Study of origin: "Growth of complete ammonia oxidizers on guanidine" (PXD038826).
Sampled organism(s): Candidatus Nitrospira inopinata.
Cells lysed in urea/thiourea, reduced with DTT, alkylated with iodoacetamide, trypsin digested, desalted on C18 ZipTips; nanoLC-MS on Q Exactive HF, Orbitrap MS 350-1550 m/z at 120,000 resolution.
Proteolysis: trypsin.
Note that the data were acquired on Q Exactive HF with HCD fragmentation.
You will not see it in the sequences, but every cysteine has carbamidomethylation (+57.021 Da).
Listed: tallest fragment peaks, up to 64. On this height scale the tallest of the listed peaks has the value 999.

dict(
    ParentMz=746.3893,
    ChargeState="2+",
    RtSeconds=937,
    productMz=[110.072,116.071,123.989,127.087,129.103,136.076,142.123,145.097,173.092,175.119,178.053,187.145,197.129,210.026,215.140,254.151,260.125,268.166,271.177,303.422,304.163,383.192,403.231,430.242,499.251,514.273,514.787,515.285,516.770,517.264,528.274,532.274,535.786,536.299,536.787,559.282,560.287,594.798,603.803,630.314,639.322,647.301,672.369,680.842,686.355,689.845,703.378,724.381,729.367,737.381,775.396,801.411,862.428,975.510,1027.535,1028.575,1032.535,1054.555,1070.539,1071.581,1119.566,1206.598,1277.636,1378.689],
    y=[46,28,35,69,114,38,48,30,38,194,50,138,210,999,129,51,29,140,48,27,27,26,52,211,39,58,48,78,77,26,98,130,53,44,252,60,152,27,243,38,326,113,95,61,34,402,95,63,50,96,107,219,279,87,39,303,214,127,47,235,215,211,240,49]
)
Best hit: ITASSGLSKDEVER - confident, 99%
Modifications: none
Formula: C61H106N18O25
Calculated monoisotopic mass: 1490.7577 Da
Cleavages seen: 13 of 13
Neutral mass: 1490.764 Da
Residues whose order the peaks leave open: none
Fragment assignments:
- y1, 175.12
- y2, 304.16
- y3, 403.23
- y4, 532.27
- y5, 647.30
- y6, 775.40
- y7, 862.43
- y8, 975.51
- y9, 1032.54
- y9 2+, 516.77
- y10, 1119.57
- y10 2+, 560.29
- y11, 1206.60
- y11 2+, 603.80
- y12, 1277.64
- y12 2+, 639.32
- y13, 1378.69
- y13 2+, 689.85
- b2, 215.14
- b6, 517.26
- y12-H2O 2+, 630.31
- y13-H2O 2+, 680.84
- b2-H2O, 197.13
- b3-H2O, 268.17
- b6-H2O, 499.25
- a2, 187.15
- prec-H2O 2+, 737.38
- int(TA-CO), 145.10
- int(TA), 173.09
- int(TAS), 260.13